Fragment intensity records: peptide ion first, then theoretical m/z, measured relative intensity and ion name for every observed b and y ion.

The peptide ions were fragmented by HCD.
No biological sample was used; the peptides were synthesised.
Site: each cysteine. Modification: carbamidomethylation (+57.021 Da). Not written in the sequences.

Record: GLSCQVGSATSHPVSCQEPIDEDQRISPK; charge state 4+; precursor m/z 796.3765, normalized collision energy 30
846.734 | 100 <y_23+++>
999.483 | 77 <y_17++>
649.341 | 70 <y_11++>
879.757 | 53 <y_24+++>
171.113 | 46 <b_2>
1297.675 | 44 <y_11>
244.166 | 43 <y_2>
922.443 | 24 <y_25+++>
1087.538 | 22 <y_9>
364.724 | 21 <y_6++>
1269.598 | 20 <y_23++>
258.145 | 20 <b_3>
901.423 | 19 <y_15++>
486.759 | 18 <y_8++>
645.302 | 16 <b_6>
827.727 | 16 <y_22+++>
331.198 | 15 <y_3>
1068.013 | 14 <y_18++>
147.113 | 13 <y_1>
544.273 | 12 <y_9++>
666.658 | 11 <y_17+++>
1197.571 | 11 <y_21++>
712.344 | 10 <y_18+++>
798.717 | 10 <y_21+++>
775.038 | 10 <y_20+++>
1111.529 | 9 <y_19++>
713.862 | 9 <y_12++>
857.907 | 8 <y_14++>
741.355 | 8 <y_19+++>
843.468 | 7 <y_7>
546.234 | 7 <b_5>
975.787 | 7 <y_26+++>
418.175 | 5 <b_4>

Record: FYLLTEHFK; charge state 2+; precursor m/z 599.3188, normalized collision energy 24
887.499 | 100 <y_7>
311.139 | 70 <b_2>
774.414 | 59 <y_6>
661.330 | 40 <y_5>
424.223 | 30 <b_3>
444.253 | 21 <y_7++>
525.785 | 16 <y_8++>
560.283 | 9 <y_4>
1050.562 | 9 <y_8>
294.181 | 7 <y_2>
431.240 | 6 <y_3>
537.307 | 4 <b_4>
904.456 | 4 <b_7>
147.113 | 3 <y_1>
638.355 | 2 <b_5>
387.711 | 1 <y_6++>
767.397 | 1 <b_6>

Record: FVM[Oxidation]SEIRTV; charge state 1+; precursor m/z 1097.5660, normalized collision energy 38
488.319 | 100 <y_4>
247.144 | 59 <b_2>
704.394 | 40 <y_6>
617.362 | 31 <y_5>
375.235 | 15 <y_3>

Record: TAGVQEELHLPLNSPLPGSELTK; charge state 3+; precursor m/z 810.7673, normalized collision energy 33
731.393 | 100 <y_7>
230.114 | 51 <b_3>
941.530 | 46 <y_9>
1352.742 | 34 <y_13>
173.092 | 34 <b_2>
1028.562 | 16 <y_10>
329.182 | 16 <b_4>
147.113 | 14 <y_1>
366.200 | 12 <y_7++>
1078.553 | 12 <b_10>
965.469 | 12 <b_9>
1142.595 | 11 <b_22++>
1142.605 | 11 <y_11>
1129.605 | 10 <y_21++>
248.160 | 9 <y_2>
1051.560 | 9 <y_19++>
844.477 | 9 <y_8>
987.531 | 8 <y_18++>
483.238 | 7 <b_9++>
361.245 | 6 <y_3>
634.341 | 5 <y_6>
1465.826 | 5 <y_14>
676.875 | 5 <y_13++>
801.946 | 5 <y_15++>
577.319 | 5 <y_5>
539.780 | 4 <b_10++>
745.386 | 4 <b_14++>

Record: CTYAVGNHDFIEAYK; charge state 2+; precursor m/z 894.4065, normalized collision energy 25
1193.559 | 100 <y_10>
1292.627 | 40 <y_11>
496.186 | 35 <b_4>
763.867 | 29 <y_13++>
381.213 | 24 <y_3>
310.176 | 18 <y_2>
595.254 | 17 <b_5>
682.336 | 17 <y_12++>
1407.600 | 16 <b_12>
1363.664 | 16 <y_12>
425.149 | 16 <b_3>
739.822 | 15 <b_13++>
1278.557 | 13 <b_11>
147.113 | 10 <y_1>
510.256 | 9 <y_4>
646.817 | 9 <y_11++>
262.086 | 8 <b_2>
1641.700 | 7 <b_14>
1478.637 | 6 <b_13>
1022.494 | 6 <y_8>
1526.727 | 5 <y_13>

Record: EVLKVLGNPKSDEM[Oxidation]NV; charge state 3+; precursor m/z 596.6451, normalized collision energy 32
229.118 | 100 <b_2>
705.385 | 86 <b_13++>
232.129 | 71 <y_2>
569.366 | 67 <b_5>
640.864 | 55 <b_12++>
682.450 | 53 <b_6>
118.086 | 48 <y_1>
853.514 | 37 <b_8>
342.202 | 30 <b_3>
470.297 | 27 <b_4>
778.903 | 25 <b_14++>
835.925 | 23 <b_15++>
739.471 | 19 <b_7>
379.165 | 8 <y_3>
583.351 | 7 <b_11++>
1078.662 | 7 <b_10>
950.567 | 6 <b_9>
935.414 | 5 <y_8>
1280.721 | 4 <b_12>
285.186 | 2 <b_5++>

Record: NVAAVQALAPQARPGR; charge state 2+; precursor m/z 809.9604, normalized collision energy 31
214.119 | 100 <b_2>
356.193 | 99 <b_4>
285.156 | 97 <b_3>
175.119 | 75 <y_1>
329.193 | 72 <y_3>
852.480 | 44 <y_8>
1164.660 | 44 <y_11>
1036.601 | 32 <y_10>
703.405 | 31 <y_14++>
781.443 | 29 <y_7>
1263.728 | 26 <y_12>
767.441 | 26 <b_8>
965.564 | 23 <y_9>
654.357 | 22 <b_7>
1334.765 | 20 <y_13>
455.261 | 18 <b_5>
632.368 | 17 <y_12++>

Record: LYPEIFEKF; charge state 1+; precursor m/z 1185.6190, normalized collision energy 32
909.472 | 100 <y_7>
570.292 | 66 <y_4>
294.181 | 29 <y_2>
423.224 | 23 <y_3>
683.376 | 22 <y_5>
503.250 | 22 <b_4>
277.155 | 20 <b_2>

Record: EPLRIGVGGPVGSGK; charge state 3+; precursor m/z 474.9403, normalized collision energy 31
658.352 | 100 <y_8>
272.658 | 84 <y_6++>
348.188 | 65 <y_4>
544.309 | 45 <y_6>
447.256 | 29 <y_5>
601.330 | 23 <y_7>
542.317 | 18 <y_12++>
301.169 | 14 <y_7++>
291.166 | 12 <y_3>
204.134 | 11 <y_2>
814.442 | 9 <y_10>
598.859 | 9 <y_13++>
757.420 | 9 <y_9>
147.113 | 9 <y_1>
647.385 | 6 <y_14++>
329.680 | 3 <y_8++>
379.214 | 2 <y_9++>
927.526 | 2 <y_11>
879.505 | 1 <b_9>
638.854 | 1 <b_14++>
227.103 | 1 <b_2>
822.483 | 1 <b_8>
765.462 | 1 <b_7>
666.393 | 1 <b_6>

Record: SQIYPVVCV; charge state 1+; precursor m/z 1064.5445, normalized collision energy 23
573.307 | 100 <y_5>
787.435 | 49 <b_7>
736.370 | 27 <y_6>
688.366 | 22 <b_6>
492.245 | 17 <b_4>
947.466 | 13 <b_8>
329.182 | 8 <b_3>
278.117 | 5 <y_2>
849.454 | 4 <y_7>
216.098 | 4 <b_2>

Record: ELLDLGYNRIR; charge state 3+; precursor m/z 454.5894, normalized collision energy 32
446.262 | 100 <y_7++>
503.775 | 97 <y_8++>
560.317 | 66 <y_9++>
389.720 | 41 <y_6++>
175.119 | 10 <y_1>
616.859 | 7 <y_10++>
243.134 | 4 <b_2>
361.209 | 3 <y_5++>
288.203 | 2 <y_2>
778.432 | 2 <y_6>
558.347 | 2 <y_4>

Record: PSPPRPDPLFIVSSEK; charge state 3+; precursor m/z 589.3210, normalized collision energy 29
791.435 | 100 <y_14++>
834.951 | 35 <y_15++>
185.092 | 31 <b_2>
374.193 | 20 <b_7++>
1019.577 | 20 <y_9>
282.145 | 19 <b_3>
549.288 | 14 <y_5>
742.909 | 13 <y_13++>
809.440 | 11 <y_7>
450.219 | 10 <y_4>
662.372 | 10 <y_6>
147.113 | 5 <y_1>
552.795 | 4 <b_10++>
479.261 | 4 <b_9++>
363.187 | 3 <y_3>
747.378 | 3 <b_7>
609.338 | 2 <b_11++>
510.292 | 2 <y_9++>
276.155 | 2 <y_2>
405.224 | 2 <y_7++>
1104.584 | 2 <b_10>
957.515 | 2 <b_9>
422.719 | 1 <b_8++>
922.524 | 1 <y_8>
331.690 | 1 <y_6++>
694.383 | 1 <y_12++>
1231.657 | 1 <y_11>
535.299 | 1 <b_5>
844.431 | 1 <b_8>
268.153 | 1 <b_5++>
658.872 | 1 <b_12++>
1217.668 | 1 <b_11>
616.332 | 1 <y_11++>
745.904 | 1 <b_14++>
316.679 | 1 <b_6++>
275.148 | 1 <y_5++>
702.388 | 1 <b_13++>
1134.604 | 1 <y_10>

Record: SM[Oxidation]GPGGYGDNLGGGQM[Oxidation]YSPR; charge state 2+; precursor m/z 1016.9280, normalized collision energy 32
968.425 | 100 <y_9>
272.172 | 79 <y_2>
359.204 | 61 <y_3>
1367.601 | 45 <y_13>
911.404 | 29 <y_8>
522.267 | 27 <y_4>
871.384 | 26 <y_17++>
899.894 | 23 <y_18++>
1195.552 | 23 <y_11>
1081.510 | 23 <y_10>
235.075 | 22 <b_2>
669.302 | 19 <y_5>
292.096 | 18 <b_3>
854.383 | 17 <y_7>
175.119 | 14 <y_1>
1530.664 | 10 <y_14>
1310.579 | 9 <y_12>
666.255 | 9 <b_7>
1587.686 | 9 <y_15>
797.361 | 8 <y_6>
503.192 | 8 <b_6>
446.170 | 6 <b_5>
838.304 | 6 <b_9>
952.346 | 6 <b_10>
1644.707 | 6 <y_16>
1065.431 | 4 <b_11>
1741.760 | 3 <y_17>
723.277 | 2 <b_8>
1798.781 | 2 <y_18>
765.836 | 2 <y_14++>

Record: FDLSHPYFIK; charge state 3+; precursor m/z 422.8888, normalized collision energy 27
560.295 | 100 <y_9++>
667.381 | 82 <y_5>
502.782 | 46 <y_8++>
402.724 | 34 <y_6++>
446.240 | 34 <y_7++>
147.113 | 32 <y_1>
334.194 | 28 <y_5++>
263.103 | 24 <b_2>
860.394 | 18 <b_7>
891.472 | 14 <y_7>
570.329 | 11 <y_4>
407.265 | 11 <y_3>
260.197 | 10 <y_2>
804.440 | 9 <y_6>
1007.462 | 4 <b_8>
600.278 | 3 <b_5>
300.642 | 2 <b_5++>
430.701 | 1 <b_7++>
463.219 | 1 <b_4>
376.187 | 1 <b_3>